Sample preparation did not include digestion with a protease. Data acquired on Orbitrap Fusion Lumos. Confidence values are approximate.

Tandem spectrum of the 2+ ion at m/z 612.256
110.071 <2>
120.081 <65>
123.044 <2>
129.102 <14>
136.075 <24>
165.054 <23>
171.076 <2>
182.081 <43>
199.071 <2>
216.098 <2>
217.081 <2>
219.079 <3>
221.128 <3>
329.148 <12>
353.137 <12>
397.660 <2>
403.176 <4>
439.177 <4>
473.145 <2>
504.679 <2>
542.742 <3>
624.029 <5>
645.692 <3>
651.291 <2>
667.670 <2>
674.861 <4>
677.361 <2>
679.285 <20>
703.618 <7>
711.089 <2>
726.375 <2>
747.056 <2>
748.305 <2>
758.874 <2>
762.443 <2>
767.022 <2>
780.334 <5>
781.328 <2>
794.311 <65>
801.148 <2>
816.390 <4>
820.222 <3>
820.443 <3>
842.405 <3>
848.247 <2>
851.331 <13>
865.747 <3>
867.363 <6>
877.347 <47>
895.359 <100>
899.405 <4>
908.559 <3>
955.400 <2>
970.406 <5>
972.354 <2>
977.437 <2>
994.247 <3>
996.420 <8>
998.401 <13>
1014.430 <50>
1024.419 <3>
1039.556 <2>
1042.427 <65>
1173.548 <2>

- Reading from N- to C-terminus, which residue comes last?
  Residue: tyrosine (Y).

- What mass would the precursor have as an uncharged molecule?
  Computed: 1222.497 Da. Method: (m/z − 1.00728) × 2.

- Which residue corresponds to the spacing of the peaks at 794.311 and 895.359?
  The distance between the peaks is 101.048, which fits the residue mass of threonine (T), 101.048.

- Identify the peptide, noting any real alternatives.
  DMRFEDTFY (99%)

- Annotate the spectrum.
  {"b7": 895.359, "b8": 1042.427, "imm F": 120.081, "b6": 794.311, "a8": 1014.430, "b7-H2O": 877.347, "y1": 182.081, "imm Y": 136.075, "b5": 679.285, "y2": 329.148, "a7": 867.363, "b7-H2O 2+": 439.177, "b3": 403.176, "a2": 219.079, "b8-H2O": 1024.419, "y7": 977.437, "int. DT": 217.081, "b6 2+": 397.660, "int. DT-H2O": 199.071, "a5": 651.291}

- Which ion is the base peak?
  The identity of the m/z 895.359 peak is b7: the first 7 residues (DMRFEDT), charge 1+.

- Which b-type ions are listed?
  b3, b5, b6, b7 and b8.